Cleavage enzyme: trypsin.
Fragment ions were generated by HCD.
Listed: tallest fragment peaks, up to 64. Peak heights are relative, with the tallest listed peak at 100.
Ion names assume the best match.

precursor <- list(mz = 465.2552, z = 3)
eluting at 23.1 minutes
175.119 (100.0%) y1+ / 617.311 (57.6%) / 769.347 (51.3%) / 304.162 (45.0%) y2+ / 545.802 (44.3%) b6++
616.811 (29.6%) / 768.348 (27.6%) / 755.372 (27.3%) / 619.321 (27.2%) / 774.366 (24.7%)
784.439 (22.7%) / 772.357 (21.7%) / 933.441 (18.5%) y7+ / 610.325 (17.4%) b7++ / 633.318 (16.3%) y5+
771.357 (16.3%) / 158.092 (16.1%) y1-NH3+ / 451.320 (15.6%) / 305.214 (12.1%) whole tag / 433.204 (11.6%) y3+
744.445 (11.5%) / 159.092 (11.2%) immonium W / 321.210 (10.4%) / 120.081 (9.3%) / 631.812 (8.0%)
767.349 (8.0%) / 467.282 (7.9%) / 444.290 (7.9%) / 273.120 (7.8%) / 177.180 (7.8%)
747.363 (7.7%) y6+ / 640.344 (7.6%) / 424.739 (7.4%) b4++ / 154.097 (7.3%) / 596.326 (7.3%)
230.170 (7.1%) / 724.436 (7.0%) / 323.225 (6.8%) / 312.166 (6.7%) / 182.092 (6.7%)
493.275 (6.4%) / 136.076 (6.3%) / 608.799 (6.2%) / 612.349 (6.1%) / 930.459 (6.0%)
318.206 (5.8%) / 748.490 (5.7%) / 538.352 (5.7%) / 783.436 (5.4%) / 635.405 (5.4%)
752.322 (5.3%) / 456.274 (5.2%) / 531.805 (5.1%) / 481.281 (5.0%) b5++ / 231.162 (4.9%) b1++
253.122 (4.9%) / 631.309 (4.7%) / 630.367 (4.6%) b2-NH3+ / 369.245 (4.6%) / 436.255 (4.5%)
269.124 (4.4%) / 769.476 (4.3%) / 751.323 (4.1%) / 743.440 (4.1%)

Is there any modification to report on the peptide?
Yes, it has a TMTpro tag on the N-terminus.

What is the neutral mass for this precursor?
From (m/z − 1.00728) × 3 we get 1392.744 Da.

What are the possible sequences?
1) (+304.21)-RWNSIEER | 0.99

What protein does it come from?
E3 ubiquitin-protein ligase CHIP (Stub1, Q9WUD1), residues 147 to 154.

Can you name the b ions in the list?
b1, b4, b5, b6 and b7.

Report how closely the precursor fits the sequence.
Using the theoretical m/z of 465.2551, one obtains an error of +0.2 ppm.

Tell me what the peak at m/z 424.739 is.
That's b4++ at m/z 424.739, in other words the first 4 residues (RWNS), charge 2+.